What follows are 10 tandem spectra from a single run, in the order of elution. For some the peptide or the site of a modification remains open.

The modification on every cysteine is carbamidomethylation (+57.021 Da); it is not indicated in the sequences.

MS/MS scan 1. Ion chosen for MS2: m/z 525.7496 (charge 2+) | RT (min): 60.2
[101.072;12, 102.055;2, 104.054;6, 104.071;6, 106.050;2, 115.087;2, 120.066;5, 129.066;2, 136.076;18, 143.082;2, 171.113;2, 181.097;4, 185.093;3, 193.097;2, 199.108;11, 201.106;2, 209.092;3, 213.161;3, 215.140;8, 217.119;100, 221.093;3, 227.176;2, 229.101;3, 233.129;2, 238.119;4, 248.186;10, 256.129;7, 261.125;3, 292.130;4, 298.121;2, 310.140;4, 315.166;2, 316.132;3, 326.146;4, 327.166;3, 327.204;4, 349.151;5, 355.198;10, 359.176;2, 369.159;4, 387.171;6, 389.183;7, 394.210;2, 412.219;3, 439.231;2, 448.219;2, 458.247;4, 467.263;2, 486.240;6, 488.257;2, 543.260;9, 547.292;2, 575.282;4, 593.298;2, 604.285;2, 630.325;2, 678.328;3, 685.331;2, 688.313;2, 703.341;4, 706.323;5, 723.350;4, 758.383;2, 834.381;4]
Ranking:
* MPSAVGYQPT: 99%
Fragment assignments:
| m/z | ion |
|---|---|
| 101.072 | imm. Q |
| 102.055 | y1-H2O |
| 104.054 | imm. M |
| 120.066 | y1 |
| 136.076 | imm. Y |
| 171.113 | int. AV |
| 185.093 | int. PS |
| 193.097 | int. GY-CO |
| 199.108 | y2-H2O |
| 201.106 | a2 |
| 217.119 | y2 |
| 221.093 | int. GY |
| 229.101 | b2 |
| 238.119 | int. PSA-H2O |
| 256.129 | int. PSA |
| 292.130 | int. YQ |
| 298.121 | b3-H2O |
| 315.166 | int. SAVG |
| 316.132 | b3 |
| 327.166 | y3-H2O |
| 349.151 | int. GYQ |
| 355.198 | int. PSAV |
| 359.176 | a4 |
| 369.159 | b4-H2O |
| 387.171 | b4 |
| 389.183 | int. YQP |
| 412.219 | int. PSAVG |
| 448.219 | int. VGYQ |
| 458.247 | a5 |
| 486.240 | b5 |
| 543.260 | b6 |
| 575.282 | int. PSAVGY |
| 678.328 | a7 |
| 688.313 | b7-H2O |
| 706.323 | b7 |
| 834.381 | b8 |

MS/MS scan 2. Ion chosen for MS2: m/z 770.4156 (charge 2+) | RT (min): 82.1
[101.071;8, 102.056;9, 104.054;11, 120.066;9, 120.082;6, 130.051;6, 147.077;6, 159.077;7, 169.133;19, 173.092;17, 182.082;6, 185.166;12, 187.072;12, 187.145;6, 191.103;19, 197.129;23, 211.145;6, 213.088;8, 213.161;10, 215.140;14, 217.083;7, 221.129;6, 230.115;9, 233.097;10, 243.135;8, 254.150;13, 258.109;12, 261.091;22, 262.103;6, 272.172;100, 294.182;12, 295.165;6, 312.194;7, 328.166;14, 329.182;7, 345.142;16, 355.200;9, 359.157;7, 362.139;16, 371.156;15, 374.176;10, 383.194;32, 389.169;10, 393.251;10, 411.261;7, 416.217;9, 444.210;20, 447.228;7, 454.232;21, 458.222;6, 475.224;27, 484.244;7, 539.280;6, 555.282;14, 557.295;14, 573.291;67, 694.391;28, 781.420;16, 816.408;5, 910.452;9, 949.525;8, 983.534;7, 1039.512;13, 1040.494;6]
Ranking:
* VIDTGAPLTVPVGEAT: 90%
Fragment assignments:
| m/z | ion |
|---|---|
| 102.056 | y1-H2O |
| 120.066 | y1 |
| 173.092 | y2-H2O |
| 185.166 | a2 |
| 191.103 | y2 |
| 213.161 | b2 |
| 230.115 | int. TGA |
| 254.150 | int. PVG |
| 258.109 | int. GEA |
| 294.182 | int. PLT-H2O |
| 312.194 | int. PLT |
| 345.142 | int. DTGA |
| 359.157 | y4-H2O |
| 383.194 | int. PVGE |
| 411.261 | int. PLTV |
| 454.232 | int. PVGEA |
| 458.222 | y5-H2O |
| 539.280 | b6-H2O |
| 555.282 | y6-H2O |
| 557.295 | b6 |
| 573.291 | y6 |

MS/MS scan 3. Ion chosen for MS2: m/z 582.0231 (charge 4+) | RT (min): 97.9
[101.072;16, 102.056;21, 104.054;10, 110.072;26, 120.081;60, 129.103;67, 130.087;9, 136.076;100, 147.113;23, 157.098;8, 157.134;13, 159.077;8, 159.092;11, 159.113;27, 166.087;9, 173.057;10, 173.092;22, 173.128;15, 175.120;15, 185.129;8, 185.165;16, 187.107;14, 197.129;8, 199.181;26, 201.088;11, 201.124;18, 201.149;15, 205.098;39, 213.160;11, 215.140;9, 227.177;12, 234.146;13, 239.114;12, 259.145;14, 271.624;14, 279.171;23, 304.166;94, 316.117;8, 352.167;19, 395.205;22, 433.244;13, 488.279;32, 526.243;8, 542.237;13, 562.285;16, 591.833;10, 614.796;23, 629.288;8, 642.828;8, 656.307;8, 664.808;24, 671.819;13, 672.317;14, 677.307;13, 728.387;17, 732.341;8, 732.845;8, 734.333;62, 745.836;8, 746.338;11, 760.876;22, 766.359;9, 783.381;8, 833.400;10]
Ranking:
* HTGVM[+15.9949]VGMGQKDAYVGDEAQSK isolated at M+1: 80%
* HTGVMVGM[+15.9949]GQKDAYVGDEAQSK isolated at M+1: 15%
Fragment assignments, assuming the first:
| m/z | ion |
|---|---|
| 101.072 | imm. Q |
| 102.056 | imm. E |
| 104.054 | imm. M |
| 110.072 | imm. H |
| 129.103 | y1-H2O |
| 130.087 | y1-NH3 |
| 136.076 | imm. Y |
| 147.113 | y1 |
| 173.092 | y3-NH3^2 |
| 234.146 | y2 |
| 239.114 | b2 |
| 271.624 | b5^2 |
| 316.117 | int. DEA |
| 395.205 | b4 |
| 433.244 | y4 |
| 542.237 | b5 |
| 562.285 | y5 |
| 629.288 | b12^2 |
| 664.808 | b13^2 |
| 677.307 | y6 |
| 734.333 | y7 |
| 746.338 | b14^2 |
| 833.400 | y8 |

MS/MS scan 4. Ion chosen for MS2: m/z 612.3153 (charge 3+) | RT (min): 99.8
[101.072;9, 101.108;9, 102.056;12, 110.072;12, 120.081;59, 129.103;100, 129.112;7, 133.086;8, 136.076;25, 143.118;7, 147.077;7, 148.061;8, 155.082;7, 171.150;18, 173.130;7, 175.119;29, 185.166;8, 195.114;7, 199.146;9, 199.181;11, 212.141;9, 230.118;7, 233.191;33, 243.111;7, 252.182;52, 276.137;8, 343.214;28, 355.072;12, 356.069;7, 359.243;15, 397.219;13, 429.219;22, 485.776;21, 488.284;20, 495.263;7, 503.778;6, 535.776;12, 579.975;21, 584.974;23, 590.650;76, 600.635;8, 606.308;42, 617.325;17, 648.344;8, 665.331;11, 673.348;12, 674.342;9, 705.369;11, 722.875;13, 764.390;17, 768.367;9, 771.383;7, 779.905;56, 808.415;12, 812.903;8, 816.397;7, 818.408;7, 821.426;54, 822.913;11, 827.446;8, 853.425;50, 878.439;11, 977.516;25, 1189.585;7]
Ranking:
* KM[+15.9949]NVRPDVNFEELAR isolated at M+1: 99%
Fragment assignments:
| m/z | ion |
|---|---|
| 101.108 | a1 |
| 102.056 | imm. E |
| 120.081 | imm. F |
| 175.119 | y1 |
| 212.141 | b2-CH4SO |
| 276.137 | b2 |
| 359.243 | y3 |
| 429.219 | b7^2 |
| 488.284 | y4 |
| 535.776 | b9^2 |
| 590.650 | parent-CH4SO^3 |
| 606.308 | parent-NH3^3 |
| 617.325 | y5 |
| 673.348 | y11^2 |
| 722.875 | y12^2 |
| 764.390 | y6 |
| 771.383 | y13-NH3^2 |
| 779.905 | y13^2 |
| 821.426 | y14-CH4SO^2 |
| 853.425 | y14^2 |
| 878.439 | y7 |
| 977.516 | y8 |
| 1189.585 | y10 |

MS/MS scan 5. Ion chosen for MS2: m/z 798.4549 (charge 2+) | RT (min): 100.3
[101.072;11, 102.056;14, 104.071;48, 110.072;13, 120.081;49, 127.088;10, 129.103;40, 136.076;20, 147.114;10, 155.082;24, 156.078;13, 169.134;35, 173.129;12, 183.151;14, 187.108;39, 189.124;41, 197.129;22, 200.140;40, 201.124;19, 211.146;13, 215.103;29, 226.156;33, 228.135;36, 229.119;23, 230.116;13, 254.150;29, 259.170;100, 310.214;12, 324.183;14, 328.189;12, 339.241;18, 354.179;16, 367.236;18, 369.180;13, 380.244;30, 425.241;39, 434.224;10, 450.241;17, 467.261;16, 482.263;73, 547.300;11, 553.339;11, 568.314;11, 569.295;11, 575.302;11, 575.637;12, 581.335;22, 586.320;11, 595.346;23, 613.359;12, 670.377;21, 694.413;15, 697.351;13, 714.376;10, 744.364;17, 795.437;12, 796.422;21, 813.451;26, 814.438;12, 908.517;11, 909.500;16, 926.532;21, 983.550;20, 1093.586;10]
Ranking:
* NIGSITQVIGPVLDVA: 90%
Fragment assignments:
| m/z | ion |
|---|---|
| 101.072 | imm. Q |
| 189.124 | y2 |
| 200.140 | a2 |
| 228.135 | b2 |
| 254.150 | int. GPV |
| 310.214 | int. PVL |
| 328.189 | int. VLD |
| 354.179 | b4-H2O |
| 367.236 | int. VIGP |
| 425.241 | int. PVLD |
| 467.261 | b5-H2O |
| 568.314 | b6-H2O |
| 569.295 | b6-NH3 |
| 586.320 | b6 |
| 595.346 | y6-H2O |
| 613.359 | y6 |
| 670.377 | y7 |
| 697.351 | b7-NH3 |
| 714.376 | b7 |
| 795.437 | b8-H2O |
| 796.422 | b8-NH3 |
| 813.451 | b8 |
| 908.517 | b9-H2O |
| 909.500 | b9-NH3 |
| 926.532 | b9 |
| 983.550 | b10 |

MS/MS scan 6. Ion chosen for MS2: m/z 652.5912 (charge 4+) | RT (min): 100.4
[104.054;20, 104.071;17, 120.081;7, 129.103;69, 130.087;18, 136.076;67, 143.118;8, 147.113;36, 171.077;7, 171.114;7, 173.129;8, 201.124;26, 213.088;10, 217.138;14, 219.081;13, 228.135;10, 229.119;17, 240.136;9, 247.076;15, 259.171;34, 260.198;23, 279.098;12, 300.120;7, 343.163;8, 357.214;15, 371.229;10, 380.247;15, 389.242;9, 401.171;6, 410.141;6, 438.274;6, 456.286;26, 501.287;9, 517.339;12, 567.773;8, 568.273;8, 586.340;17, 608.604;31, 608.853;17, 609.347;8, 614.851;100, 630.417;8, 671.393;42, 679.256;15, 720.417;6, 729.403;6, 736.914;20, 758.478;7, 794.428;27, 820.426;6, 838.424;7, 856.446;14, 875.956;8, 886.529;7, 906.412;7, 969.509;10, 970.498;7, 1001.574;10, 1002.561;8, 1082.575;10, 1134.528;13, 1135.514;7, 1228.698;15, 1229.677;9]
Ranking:
* VEKVPDSTYDMIGGLDQQIKEIK isolated at M+1: 99%
Fragment assignments:
| m/z | ion |
|---|---|
| 104.054 | imm. M |
| 129.103 | y1-H2O |
| 130.087 | y1-NH3 |
| 136.076 | imm. Y |
| 143.118 | int. IG-CO |
| 147.113 | y1 |
| 171.114 | int. IG |
| 201.124 | a2 |
| 213.088 | int. PD |
| 219.081 | int. DM-CO |
| 228.135 | int. IGG |
| 229.119 | b2 |
| 247.076 | int. DM |
| 259.171 | y4^2 |
| 260.198 | y2 |
| 279.098 | int. YD |
| 300.120 | int. PDS |
| 343.163 | int. GGLD |
| 357.214 | b3 |
| 371.229 | y3-H2O |
| 389.242 | y3 |
| 401.171 | int. PDST |
| 410.141 | int. YDM |
| 438.274 | b4-H2O |
| 456.286 | b4 |
| 501.287 | y8^2 |
| 517.339 | y4 |
| 567.773 | b10^2 |
| 568.273 | b10^2+i |
| 586.340 | y10^2 |
| 614.851 | y11^2 |
| 630.417 | y5 |
| 671.393 | y12^2 |
| 679.256 | int. PDSTYD |
| 736.914 | y13^2 |
| 758.478 | y6 |
| 794.428 | y14^2 |
| 838.424 | b8-H2O |
| 856.446 | b8 |
| 875.956 | y15^2 |
| 886.529 | y7 |
| 1001.574 | y8 |
| 1134.528 | b10 |
| 1228.698 | y11 |

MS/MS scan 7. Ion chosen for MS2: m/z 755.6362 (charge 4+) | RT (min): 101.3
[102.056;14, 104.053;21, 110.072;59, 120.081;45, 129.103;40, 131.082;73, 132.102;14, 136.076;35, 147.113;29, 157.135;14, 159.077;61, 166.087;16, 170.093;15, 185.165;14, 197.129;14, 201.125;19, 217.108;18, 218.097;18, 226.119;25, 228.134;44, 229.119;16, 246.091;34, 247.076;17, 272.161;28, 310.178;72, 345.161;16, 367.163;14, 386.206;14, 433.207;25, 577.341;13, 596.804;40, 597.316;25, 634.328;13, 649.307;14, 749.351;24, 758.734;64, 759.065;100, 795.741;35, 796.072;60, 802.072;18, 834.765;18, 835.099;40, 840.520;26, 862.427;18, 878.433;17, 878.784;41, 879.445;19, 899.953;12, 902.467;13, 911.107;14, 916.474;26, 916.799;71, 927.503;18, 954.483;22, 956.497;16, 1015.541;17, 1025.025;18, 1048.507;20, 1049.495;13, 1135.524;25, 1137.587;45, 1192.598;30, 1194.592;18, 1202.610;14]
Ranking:
* SAINMVEPQHLDQLLHPQFENPAVYK isolated at M+1: 90%
Fragment assignments:
| m/z | ion |
|---|---|
| 102.056 | imm. E |
| 104.053 | imm. M |
| 110.072 | imm. H |
| 120.081 | imm. F |
| 129.103 | y1-H2O |
| 131.082 | a2 |
| 136.076 | imm. Y |
| 147.113 | y1 |
| 159.077 | b2 |
| 201.125 | int. VE-CO |
| 218.097 | int. NM-CO |
| 226.119 | int. PQ |
| 228.134 | int. IN |
| 229.119 | int. VE |
| 246.091 | int. NM |
| 272.161 | b3 |
| 310.178 | y2 |
| 345.161 | int. NMV |
| 386.206 | b4 |
| 577.341 | y5 |
| 596.804 | y10^2 |
| 758.734 | y19^3 |
| 759.065 | y19^3+i |
| 834.765 | y21^3 |
| 835.099 | y21^3+i |
| 878.433 | y22^3 |
| 899.953 | y15^2 |
| 916.474 | y23^3 |
| 956.497 | y16^2 |
| 1025.025 | y17^2 |
| 1137.587 | y19^2 |
| 1192.598 | y10 |
| 1202.610 | b11-H2O |

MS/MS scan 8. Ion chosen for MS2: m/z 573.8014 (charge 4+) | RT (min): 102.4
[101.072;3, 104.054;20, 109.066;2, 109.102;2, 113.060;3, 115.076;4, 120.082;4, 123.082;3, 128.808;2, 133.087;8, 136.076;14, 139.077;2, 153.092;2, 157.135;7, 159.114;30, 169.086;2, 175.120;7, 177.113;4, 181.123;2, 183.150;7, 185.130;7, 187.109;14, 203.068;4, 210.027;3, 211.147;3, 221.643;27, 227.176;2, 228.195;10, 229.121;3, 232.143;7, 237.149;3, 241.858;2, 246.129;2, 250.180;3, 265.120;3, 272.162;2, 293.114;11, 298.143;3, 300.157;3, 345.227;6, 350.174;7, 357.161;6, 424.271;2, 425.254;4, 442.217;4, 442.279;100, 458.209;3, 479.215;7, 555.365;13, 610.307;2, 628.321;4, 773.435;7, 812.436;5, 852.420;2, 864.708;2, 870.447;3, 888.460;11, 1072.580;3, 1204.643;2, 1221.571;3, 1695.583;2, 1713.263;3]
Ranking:
* SVYEPMQTGLIAIDSMIPIGR isolated at M+1: 99%
Fragment assignments:
| m/z | ion |
|---|---|
| 101.072 | imm. Q |
| 104.054 | imm. M |
| 136.076 | imm. Y |
| 157.135 | int. IA-CO |
| 159.114 | a2 |
| 175.120 | y1 |
| 183.150 | int. IP-CO |
| 185.130 | int. IA |
| 187.109 | b2 |
| 203.068 | int. DS |
| 211.147 | int. IP |
| 221.643 | y4^2 |
| 227.176 | int. LI |
| 229.121 | int. ID |
| 232.143 | y2 |
| 265.120 | int. YE-CO |
| 272.162 | int. TGL |
| 293.114 | int. YE |
| 300.157 | int. AID |
| 345.227 | y3 |
| 350.174 | b3 |
| 357.161 | int. PMQ |
| 424.271 | y4-H2O |
| 425.254 | y4-NH3 |
| 442.279 | y4 |
| 458.209 | int. PMQT |
| 479.215 | b4 |
| 555.365 | y5 |
| 773.435 | y7 |
| 870.447 | y8-H2O |
| 888.460 | y8 |
| 1072.580 | y10 |

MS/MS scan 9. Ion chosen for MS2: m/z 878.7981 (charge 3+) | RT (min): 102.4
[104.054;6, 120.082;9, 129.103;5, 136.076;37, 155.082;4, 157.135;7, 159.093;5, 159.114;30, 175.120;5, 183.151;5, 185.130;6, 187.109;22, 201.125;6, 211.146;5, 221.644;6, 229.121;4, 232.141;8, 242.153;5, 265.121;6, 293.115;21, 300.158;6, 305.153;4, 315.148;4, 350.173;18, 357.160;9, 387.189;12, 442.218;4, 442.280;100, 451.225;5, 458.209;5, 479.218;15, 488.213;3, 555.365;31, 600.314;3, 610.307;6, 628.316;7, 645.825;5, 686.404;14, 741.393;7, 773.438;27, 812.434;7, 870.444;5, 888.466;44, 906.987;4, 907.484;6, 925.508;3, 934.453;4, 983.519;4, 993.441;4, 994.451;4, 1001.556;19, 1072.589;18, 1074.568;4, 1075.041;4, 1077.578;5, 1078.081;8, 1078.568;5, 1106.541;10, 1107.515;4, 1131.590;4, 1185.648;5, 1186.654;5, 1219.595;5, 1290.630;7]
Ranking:
* SVYEPMQTGLIAIDSMIPIGRGQR isolated at M+2: 70%
Fragment assignments:
| m/z | ion |
|---|---|
| 104.054 | imm. M |
| 136.076 | imm. Y |
| 159.114 | a2 |
| 175.120 | y1 |
| 187.109 | b2 |
| 300.158 | int. AID |
| 350.173 | b3 |
| 357.160 | int. PMQ |
| 387.189 | int. AIDS |
| 458.209 | int. PMQT |
| 479.218 | b4 |
| 628.316 | int. PMQTGL |
| 686.404 | y6 |
| 993.441 | b9 |
| 994.451 | b9+i |
| 1077.578 | y20^2 |
| 1078.081 | y20^2+i |
| 1106.541 | b10 |
| 1219.595 | b11 |
| 1290.630 | b12 |

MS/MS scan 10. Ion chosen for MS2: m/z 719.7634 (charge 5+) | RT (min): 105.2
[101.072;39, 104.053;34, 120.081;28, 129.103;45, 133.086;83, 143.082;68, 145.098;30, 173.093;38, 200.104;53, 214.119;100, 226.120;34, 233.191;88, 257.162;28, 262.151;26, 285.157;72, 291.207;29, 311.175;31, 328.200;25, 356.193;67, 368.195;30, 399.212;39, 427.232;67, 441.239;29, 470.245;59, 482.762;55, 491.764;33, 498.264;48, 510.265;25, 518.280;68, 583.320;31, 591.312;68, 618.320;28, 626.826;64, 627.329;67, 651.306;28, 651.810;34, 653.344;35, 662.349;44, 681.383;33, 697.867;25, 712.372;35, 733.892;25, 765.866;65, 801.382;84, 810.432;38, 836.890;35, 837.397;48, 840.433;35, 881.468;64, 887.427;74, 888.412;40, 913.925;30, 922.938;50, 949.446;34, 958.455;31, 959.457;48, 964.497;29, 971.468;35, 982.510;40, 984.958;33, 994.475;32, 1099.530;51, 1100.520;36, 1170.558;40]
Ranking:
* KLNPVEEATAQAAAAAAAAATAATQMAGAMQEIAHSR isolated at M+1: 99%
Fragment assignments:
| m/z | ion |
|---|---|
| 101.072 | imm. Q |
| 104.053 | imm. M |
| 143.082 | int. AA |
| 145.098 | int. AT-CO |
| 173.093 | int. AT |
| 200.104 | int. AQ |
| 214.119 | int. AAA |
| 262.151 | y2 |
| 285.157 | int. AAAA |
| 399.212 | y3 |
| 441.239 | b8^2 |
| 470.245 | y4 |
| 482.762 | b9-H2O^2 |
| 491.764 | b9^2 |
| 518.280 | b10-H2O^2 |
| 583.320 | y5 |
| 591.312 | b11^2 |
| 618.320 | b12-NH3^2 |
| 626.826 | b12^2 |
| 627.329 | b12^2+i |
| 651.306 | y12^2 |
| 651.810 | y12^2+i |
| 653.344 | b13-H2O^2 |
| 662.349 | b13^2 |
| 681.383 | b6 |
| 697.867 | b14^2 |
| 712.372 | y6 |
| 765.866 | y14^2 |
| 801.382 | y15^2 |
| 810.432 | b7 |
| 836.890 | y16^2 |
| 837.397 | y16^2+i |
| 840.433 | y7 |
| 881.468 | b8 |
| 887.427 | y17^2 |
| 913.925 | y18-H2O^2 |
| 922.938 | y18^2 |
| 949.446 | y19-H2O^2 |
| 958.455 | y19^2 |
| 964.497 | b9-H2O |
| 971.468 | y8 |
| 982.510 | b9 |
| 984.958 | y20-H2O^2 |
| 1099.530 | y10 |
| 1100.520 | y23^2 |
| 1170.558 | y11 |

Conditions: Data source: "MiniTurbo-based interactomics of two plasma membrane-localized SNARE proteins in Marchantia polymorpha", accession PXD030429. Species: Marchantia polymorpha. The study sets up miniTurbo-based proximity biotin labelling in the liverwort Marchantia polymorpha, using the plasma membrane SNARE proteins MpSYP12A and MpSYP13B as baits. Streptavidin pulldowns are compared with a Myc co-immunoprecipitation approach to identify candidate interactors of each SNARE. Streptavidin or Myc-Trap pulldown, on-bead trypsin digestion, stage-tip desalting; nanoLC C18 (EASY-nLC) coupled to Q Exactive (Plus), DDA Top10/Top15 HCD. The peptides come from proteins digested with trypsin. Fragmentation: HCD; instrument: Q Exactive.